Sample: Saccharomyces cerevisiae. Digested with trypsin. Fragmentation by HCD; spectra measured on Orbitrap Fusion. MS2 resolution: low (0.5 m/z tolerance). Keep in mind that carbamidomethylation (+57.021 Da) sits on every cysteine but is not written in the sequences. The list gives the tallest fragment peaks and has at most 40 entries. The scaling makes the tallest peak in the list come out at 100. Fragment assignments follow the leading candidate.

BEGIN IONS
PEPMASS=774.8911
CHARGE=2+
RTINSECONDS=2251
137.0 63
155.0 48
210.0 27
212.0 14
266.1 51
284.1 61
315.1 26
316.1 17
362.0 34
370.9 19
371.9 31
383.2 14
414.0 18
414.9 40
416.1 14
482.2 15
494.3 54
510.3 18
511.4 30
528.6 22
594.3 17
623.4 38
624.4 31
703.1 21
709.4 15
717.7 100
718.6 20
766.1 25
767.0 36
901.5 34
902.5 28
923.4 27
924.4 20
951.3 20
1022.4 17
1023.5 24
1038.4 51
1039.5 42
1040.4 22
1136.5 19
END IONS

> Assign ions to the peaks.
y1 +K[Label:13C(6)15N(2)] = 155.0 | y2 +E = 284.1 | y3 +V = 383.2 | y4 +Q = 511.4 | y6 2+ +ND = 370.9 | y8 2+ +EW = 528.6 | y11 2+ +R[Label:13C(6)15N(4)]LV = 717.7 | b4 = 494.3 | b5 +E = 623.4 | b7 +WN = 923.4 | b8 +D = 1038.4 | y1-H2O = 137.0 | y9-H2O = 1136.5 | p-H2O 2+ = 766.1 | b7 iso1 = 924.4 | b8 iso1 = 1039.5

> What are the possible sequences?
DR[Label:13C(6)15N(4)]LVEWNDQVEK[Label:13C(6)15N(2)]
Certainty: very strong, 99%